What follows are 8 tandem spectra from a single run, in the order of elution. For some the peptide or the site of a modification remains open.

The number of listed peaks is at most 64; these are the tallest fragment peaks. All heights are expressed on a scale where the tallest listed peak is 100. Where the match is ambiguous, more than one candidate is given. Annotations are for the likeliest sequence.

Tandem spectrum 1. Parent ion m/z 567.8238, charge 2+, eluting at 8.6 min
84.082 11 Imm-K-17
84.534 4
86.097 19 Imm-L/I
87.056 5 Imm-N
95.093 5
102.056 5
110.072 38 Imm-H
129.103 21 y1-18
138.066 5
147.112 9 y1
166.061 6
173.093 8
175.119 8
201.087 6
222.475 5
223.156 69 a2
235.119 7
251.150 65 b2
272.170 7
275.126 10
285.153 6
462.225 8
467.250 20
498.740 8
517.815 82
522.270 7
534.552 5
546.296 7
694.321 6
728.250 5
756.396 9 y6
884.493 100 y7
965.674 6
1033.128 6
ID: HIKTHQ[+0.9840]NKK [more likely than not, 80%]; HIKTHQN[+0.9840]KK [less likely, 10%]
Localization is not certain.

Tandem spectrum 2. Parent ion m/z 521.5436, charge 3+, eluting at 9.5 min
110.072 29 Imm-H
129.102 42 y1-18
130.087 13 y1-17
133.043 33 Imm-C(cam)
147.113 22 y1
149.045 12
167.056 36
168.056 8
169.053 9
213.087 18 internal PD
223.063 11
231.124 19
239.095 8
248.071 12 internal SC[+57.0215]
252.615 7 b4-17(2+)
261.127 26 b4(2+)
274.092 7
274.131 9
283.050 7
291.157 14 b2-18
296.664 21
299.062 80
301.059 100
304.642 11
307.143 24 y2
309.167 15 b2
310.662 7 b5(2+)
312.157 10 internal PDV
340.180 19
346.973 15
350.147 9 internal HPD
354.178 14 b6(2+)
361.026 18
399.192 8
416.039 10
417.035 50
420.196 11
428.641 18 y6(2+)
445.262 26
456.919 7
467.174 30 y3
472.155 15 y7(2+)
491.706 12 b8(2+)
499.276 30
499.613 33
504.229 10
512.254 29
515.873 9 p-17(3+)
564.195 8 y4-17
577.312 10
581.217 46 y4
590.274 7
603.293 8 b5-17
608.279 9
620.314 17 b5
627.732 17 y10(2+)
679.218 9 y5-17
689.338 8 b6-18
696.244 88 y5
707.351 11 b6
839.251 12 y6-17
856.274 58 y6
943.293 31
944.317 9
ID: [+43.0058]-KHPDVSC[+57.0215]DNC[+57.0215]C[+57.0215]K [almost certain, 99%]
Mods: carbamylation on the N-terminus, carbamidomethylation on C7, carbamidomethylation on C10 and carbamidomethylation on C11; Molecular formula: C59H95N21O23S3; Share of listed intensity explained: 50%; Backbone bonds with an ion: 9 of 11; Residues whose order the peaks leave open: K1-H2, P3-D4

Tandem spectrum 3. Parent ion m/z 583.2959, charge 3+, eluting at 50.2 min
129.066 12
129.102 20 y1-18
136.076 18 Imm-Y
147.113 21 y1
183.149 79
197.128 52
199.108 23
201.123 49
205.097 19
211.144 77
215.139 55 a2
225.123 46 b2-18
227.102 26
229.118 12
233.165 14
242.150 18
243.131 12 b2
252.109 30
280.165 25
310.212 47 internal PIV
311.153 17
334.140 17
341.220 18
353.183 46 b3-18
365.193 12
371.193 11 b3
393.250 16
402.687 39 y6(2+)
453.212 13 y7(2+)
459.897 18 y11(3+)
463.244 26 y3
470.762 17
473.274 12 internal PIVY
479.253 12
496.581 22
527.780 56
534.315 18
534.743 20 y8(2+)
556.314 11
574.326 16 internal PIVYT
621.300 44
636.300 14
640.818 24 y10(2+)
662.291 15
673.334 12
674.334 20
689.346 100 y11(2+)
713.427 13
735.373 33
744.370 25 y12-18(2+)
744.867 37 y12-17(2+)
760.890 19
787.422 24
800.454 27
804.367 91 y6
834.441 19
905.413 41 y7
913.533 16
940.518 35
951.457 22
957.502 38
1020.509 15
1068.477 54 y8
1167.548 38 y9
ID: ELQPIVYTPEDC[+57.0215]RK [almost certain, 99%]
Mods: carbamidomethylation on C12; Molecular formula: C76H122N20O25S; Share of listed intensity explained: 45%; Backbone bonds with an ion: 9 of 13; Residues whose order the peaks leave open: E1-L2, P9-D11, C12-R13

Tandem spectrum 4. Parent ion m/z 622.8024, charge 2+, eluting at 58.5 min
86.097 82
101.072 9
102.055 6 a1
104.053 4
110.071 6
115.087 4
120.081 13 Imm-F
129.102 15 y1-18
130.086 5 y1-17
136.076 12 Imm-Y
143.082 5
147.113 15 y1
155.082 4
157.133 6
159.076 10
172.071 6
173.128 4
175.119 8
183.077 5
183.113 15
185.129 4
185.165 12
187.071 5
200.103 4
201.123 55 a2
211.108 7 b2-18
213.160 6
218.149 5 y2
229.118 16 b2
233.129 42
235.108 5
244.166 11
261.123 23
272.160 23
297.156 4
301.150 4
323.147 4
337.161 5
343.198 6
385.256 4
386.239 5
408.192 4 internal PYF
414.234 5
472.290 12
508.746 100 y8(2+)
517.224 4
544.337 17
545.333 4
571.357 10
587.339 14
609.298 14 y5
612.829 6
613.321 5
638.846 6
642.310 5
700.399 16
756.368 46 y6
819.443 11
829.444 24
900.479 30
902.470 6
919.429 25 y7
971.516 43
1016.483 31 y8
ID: EVPYFNYNAK [almost certain, 99%]
Mods: none; Molecular formula: C59H81N13O17; Share of listed intensity explained: 40%; Backbone bonds with an ion: 6 of 9; Residues whose order the peaks leave open: E1-V2, N6-N8

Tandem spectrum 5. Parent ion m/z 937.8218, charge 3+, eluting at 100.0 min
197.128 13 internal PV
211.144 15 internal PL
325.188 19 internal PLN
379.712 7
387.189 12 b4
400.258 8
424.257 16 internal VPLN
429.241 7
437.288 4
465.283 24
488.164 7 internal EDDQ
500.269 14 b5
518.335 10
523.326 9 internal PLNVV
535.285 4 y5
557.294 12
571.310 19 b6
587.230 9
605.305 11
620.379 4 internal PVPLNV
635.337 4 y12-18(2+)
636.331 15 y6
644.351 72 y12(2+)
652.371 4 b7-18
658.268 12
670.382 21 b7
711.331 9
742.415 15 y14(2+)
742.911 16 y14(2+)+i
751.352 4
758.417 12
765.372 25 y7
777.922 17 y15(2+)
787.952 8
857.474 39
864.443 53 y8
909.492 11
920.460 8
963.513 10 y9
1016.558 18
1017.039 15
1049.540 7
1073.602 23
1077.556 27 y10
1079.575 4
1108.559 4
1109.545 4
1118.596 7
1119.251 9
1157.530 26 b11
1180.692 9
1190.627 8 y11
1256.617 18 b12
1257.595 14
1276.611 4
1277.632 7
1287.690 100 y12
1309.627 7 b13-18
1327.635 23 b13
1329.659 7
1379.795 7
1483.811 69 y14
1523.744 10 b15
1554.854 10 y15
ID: LSDALAVEDDQVAPVPLNVVETSSSVR picked at isotope +1 [highly likely, 90%]
Mods: none; Molecular formula: C120H200N32O45; Share of listed intensity explained: 67%; Backbone bonds with an ion: 15 of 26; Residues whose order the peaks leave open: L1-A4, E8-Q11, P14-V15, S23-R27

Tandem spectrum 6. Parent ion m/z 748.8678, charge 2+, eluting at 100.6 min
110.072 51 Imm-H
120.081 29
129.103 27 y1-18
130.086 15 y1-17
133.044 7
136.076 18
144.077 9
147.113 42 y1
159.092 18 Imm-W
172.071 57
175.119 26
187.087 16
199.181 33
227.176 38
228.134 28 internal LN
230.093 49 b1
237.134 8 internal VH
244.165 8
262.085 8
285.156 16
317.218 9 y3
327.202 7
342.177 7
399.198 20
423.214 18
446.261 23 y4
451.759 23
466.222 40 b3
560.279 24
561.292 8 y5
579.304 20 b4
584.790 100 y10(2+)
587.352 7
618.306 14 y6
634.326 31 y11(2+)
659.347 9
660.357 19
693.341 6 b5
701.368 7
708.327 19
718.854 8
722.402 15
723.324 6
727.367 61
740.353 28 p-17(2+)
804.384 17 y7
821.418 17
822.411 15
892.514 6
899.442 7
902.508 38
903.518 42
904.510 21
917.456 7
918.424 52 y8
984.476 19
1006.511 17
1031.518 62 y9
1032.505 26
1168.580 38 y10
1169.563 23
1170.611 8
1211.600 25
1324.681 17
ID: [+43.0058]-WVHLNWGDEGLK [almost certain, 99%]
Mods: carbamylation on the N-terminus; Molecular formula: C69H97N19O19; Share of listed intensity explained: 46%; Backbone bonds with an ion: 10 of 11; Residues whose order the peaks leave open: G10-L11

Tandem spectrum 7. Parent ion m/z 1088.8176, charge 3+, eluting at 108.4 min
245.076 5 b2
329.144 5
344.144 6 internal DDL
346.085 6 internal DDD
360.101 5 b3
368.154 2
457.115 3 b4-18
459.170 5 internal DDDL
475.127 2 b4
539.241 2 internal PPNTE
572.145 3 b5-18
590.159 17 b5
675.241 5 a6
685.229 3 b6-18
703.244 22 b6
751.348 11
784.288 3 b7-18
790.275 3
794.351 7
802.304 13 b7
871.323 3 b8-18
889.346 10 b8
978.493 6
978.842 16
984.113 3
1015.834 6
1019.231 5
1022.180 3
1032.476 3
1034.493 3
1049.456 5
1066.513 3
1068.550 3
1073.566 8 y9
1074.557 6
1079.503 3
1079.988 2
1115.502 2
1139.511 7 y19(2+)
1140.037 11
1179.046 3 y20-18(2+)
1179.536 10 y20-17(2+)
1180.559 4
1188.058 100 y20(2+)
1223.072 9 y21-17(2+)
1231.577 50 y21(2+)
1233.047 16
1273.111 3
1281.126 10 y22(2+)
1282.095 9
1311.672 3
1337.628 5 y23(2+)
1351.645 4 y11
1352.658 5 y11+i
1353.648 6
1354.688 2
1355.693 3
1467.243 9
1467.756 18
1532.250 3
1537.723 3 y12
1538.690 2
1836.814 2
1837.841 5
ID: DEDDDLVSPPNTEGNQWYDFLQNSSHLK picked at isotope +1 [highly likely, 90%]
Mods: none; Molecular formula: C141H203N37O53; Share of listed intensity explained: 63%; Backbone bonds with an ion: 11 of 27; Residues whose order the peaks leave open: D1-E2, P10-Q16, Y18-D19, F20-K28

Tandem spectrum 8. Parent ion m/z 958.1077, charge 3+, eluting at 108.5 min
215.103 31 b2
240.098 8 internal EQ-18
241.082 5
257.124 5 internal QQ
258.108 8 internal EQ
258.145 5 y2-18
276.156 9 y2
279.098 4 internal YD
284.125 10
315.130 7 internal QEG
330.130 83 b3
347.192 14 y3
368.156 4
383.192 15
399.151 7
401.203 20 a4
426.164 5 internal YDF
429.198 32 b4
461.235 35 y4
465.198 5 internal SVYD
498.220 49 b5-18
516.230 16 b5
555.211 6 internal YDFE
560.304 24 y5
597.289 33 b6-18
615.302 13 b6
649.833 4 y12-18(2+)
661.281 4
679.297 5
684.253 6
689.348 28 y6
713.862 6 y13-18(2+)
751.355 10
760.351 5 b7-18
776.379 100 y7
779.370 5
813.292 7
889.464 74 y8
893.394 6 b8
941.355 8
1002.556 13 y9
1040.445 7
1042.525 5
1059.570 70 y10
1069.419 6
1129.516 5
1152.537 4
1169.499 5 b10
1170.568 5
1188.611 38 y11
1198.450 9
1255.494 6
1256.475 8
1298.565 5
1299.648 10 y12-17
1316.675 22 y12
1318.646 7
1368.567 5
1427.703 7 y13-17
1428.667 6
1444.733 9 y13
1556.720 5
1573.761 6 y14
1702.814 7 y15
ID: DVDVSVYDFEEEQQEGLLSEVNAEK picked at isotope +1 [highly likely, 90%]
Mods: none; Molecular formula: C123H187N29O50; Share of listed intensity explained: 83%; Backbone bonds with an ion: 20 of 24; Residues whose order the peaks leave open: D1-V2, Y7-D8, F9-E10, E24-K25

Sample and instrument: The sample originates from Homo sapiens. Conditions of this sample: strain: U2OS; treatment: hydroxyurea; time: 24 h; extract: His10-SUMO-2 conjugate purification (denaturing). Peptides were generated by digestion with trypsin. Fragmentation technique: HCD.